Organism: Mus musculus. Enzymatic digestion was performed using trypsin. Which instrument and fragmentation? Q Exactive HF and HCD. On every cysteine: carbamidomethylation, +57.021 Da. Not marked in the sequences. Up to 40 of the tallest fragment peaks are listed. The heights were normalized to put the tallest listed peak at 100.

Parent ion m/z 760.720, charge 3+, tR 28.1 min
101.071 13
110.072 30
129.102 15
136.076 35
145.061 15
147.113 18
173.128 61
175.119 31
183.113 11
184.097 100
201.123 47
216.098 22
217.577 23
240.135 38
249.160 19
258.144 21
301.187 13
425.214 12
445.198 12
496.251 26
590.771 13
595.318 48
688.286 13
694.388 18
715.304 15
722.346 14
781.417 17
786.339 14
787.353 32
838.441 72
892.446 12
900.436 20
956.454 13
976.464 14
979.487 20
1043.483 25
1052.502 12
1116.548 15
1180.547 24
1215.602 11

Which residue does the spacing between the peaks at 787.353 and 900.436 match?
Difference 113.083, in line with leucine or isoleucine (L/I) (residue mass 113.084).

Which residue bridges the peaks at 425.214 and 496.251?
It works out to 71.037, which fits alanine (A) (residue mass 71.037).

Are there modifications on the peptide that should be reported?
Reportable modification: yes; succinylation on K11.

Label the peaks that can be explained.
175.12: y1 +R | 425.21: y3 +SY | 496.25: y4 +A | 595.32: y5 +V | 694.39: y6 +V | 781.42: y7 +S | 838.44: y8 +G | 688.29: b5 | 787.35: b6 +V | 900.44: b7 +L | 249.16: a2 | 240.14: internal VAS-18 | 258.14: internal VAS | 110.07: Imm-H | 136.08: Imm-Y

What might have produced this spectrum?
IYNCHVLLNSK(succ)GSVVASYR
Confidence: 0.99
Other possibilities: none

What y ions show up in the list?
y1, y3, y4, y5, y6, y7 and y8.

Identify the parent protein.
Deaminated glutathione amidase (Nit1, Q8VDK1), residues 138 to 156.